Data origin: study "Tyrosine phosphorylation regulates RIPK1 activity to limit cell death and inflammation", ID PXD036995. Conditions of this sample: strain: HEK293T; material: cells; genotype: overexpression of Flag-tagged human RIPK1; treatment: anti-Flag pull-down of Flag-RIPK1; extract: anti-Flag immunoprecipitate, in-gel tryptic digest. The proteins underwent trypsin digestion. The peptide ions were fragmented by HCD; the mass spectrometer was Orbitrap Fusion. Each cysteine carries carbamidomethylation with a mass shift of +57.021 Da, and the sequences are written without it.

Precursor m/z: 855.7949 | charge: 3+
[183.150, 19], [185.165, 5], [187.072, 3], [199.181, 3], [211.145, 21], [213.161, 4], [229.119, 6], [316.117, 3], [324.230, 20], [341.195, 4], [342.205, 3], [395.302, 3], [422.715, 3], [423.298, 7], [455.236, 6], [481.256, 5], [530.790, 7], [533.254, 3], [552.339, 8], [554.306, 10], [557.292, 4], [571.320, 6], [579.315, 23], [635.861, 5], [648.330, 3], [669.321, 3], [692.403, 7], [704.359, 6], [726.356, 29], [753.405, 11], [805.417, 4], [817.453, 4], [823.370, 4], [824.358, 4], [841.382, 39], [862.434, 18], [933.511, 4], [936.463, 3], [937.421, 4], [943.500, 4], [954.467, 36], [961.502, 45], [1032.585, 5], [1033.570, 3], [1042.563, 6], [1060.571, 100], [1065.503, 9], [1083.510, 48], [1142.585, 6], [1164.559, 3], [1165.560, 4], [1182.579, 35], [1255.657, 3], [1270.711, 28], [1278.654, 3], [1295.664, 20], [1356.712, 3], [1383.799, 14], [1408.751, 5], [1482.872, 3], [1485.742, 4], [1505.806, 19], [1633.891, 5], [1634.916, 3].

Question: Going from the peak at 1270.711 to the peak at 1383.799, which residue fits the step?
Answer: That is a gap of 113.088, so it matches leucine or isoleucine (L/I) (residue mass 113.084).

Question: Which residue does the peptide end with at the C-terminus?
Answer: K, that is, lysine.

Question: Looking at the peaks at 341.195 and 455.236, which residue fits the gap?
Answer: The difference is 114.041, which corresponds to asparagine (N), residue mass 114.043.

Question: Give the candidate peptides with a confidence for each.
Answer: {"KGEELFTGVVPILVELDGDVNGHK": "confident, 99%"}

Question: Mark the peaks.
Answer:
1060.571  b10+
1083.510  y10+
961.502  b9+
841.382  y8+
954.467  y9+
1182.579  y11+
726.356  y7+
1270.711  b12+
579.315  b11++
211.145  internal-PI
324.230  internal-PIL
1295.664  y12+
1505.806  y14+
183.150  internal-PI-CO
862.434  b8+
1383.799  b13+
753.405  y14++
554.306  y5+
1065.503  y10-H2O+
552.339  internal-PILVE
530.790  b10++
692.403  b13++
423.298  internal-VPIL
455.236  y4+
229.119  internal-VE
704.359  b6+
1042.563  b10-H2O+
635.861  b12++
481.256  b9++
185.165  internal-LV-CO
1408.751  y13+
824.358  y8-NH3+
1165.560  y11-NH3+
805.417  b7+
557.292  b5+
933.511  a9+
213.161  internal-LV
341.195  y3+
943.500  b9-H2O+
823.370  y8-H2O+
342.205  internal-LVE
1482.872  b14+
648.330  y12++
316.117  internal-GEE
1164.559  y11-H2O+
187.072  internal-GE
936.463  y9-H2O+
422.715  b8-H2O++
533.254  y10-H2O++

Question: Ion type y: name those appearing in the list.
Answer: y3, y4, y5, y7, y8, y9, y10, y11, y12, y13 and y14.

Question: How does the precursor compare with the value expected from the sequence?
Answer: m/z calculated: 855.7901. Resulting error: +5.6 ppm.